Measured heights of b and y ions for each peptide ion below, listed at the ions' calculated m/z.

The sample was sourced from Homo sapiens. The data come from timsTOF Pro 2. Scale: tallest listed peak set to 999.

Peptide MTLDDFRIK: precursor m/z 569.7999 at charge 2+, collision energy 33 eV
(260.20 467) y2
(563.37 602) y4
(576.23 102) b5
(678.39 704) y5
(793.42 999) y6
(879.40 90) b7
(906.50 422) y7
(992.49 217) b8
(1007.55 418) y8

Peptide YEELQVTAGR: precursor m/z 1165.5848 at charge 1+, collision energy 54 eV
(631.35 999) y6
(663.30 666) b5
(744.44 697) y7
(762.37 635) b6
(863.41 125) b7
(873.48 739) y8
(934.45 614) b8
(1002.52 270) y9

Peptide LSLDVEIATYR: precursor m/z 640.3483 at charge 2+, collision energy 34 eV
(338.18 210) y2
(429.23 263) b4
(439.23 661) y3
(510.27 732) y4
(528.30 206) b5
(623.35 910) y5
(657.35 100) b6
(752.39 999) y6
(770.43 188) b7
(841.47 174) b8
(851.46 256) y7
(942.51 128) b9
(966.49 451) y8
(1079.57 199) y9
(1166.61 480) y10

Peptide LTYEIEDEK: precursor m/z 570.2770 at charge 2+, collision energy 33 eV
(215.14 101) b2
(276.16 210) y2
(378.20 117) b3
(391.18 165) y3
(507.24 143) b4
(520.22 337) y4
(620.33 20) b5
(633.31 749) y5
(749.37 47) b6
(762.35 814) y6
(925.41 999) y7
(993.44 94) b8
(1026.46 316) y8

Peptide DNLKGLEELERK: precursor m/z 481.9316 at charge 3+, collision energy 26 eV
(230.08 588) b2
(343.16 370) b3
(385.71 532) b7²⁺
(402.22 653) y6²⁺
(432.26 838) y3
(487.27 669) y8²⁺
(528.28 403) b5
(545.34 564) y4
(551.32 999) y9²⁺
(571.29 475) b10²⁺
(607.86 362) y10²⁺
(641.36 483) b6
(674.38 717) y5
(770.40 830) b7
(803.43 612) y6
(899.45 491) b8
(916.51 427) y7
(973.53 443) y8

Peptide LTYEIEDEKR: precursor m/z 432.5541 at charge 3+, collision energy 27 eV
(274.15 121) y4²⁺
(303.21 271) y2
(432.26 209) y3
(459.73 374) y7²⁺
(541.26 239) y8²⁺
(547.28 436) y4
(591.79 250) y9²⁺
(676.33 999) y5
(789.41 790) y6
(918.45 374) y7
(1081.52 130) y8

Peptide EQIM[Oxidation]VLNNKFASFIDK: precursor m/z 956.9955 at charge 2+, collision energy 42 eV
(258.11 578) b2
(262.14 414) y2
(371.19 632) b3
(375.22 695) y3
(522.29 468) y4
(609.32 999) y5
(680.36 460) y6
(730.38 539) b6
(827.43 663) y7
(958.47 328) b8
(1086.56 312) b9
(1183.61 554) y10
(1304.67 250) b11
(1542.80 312) y13
(1655.88 195) y14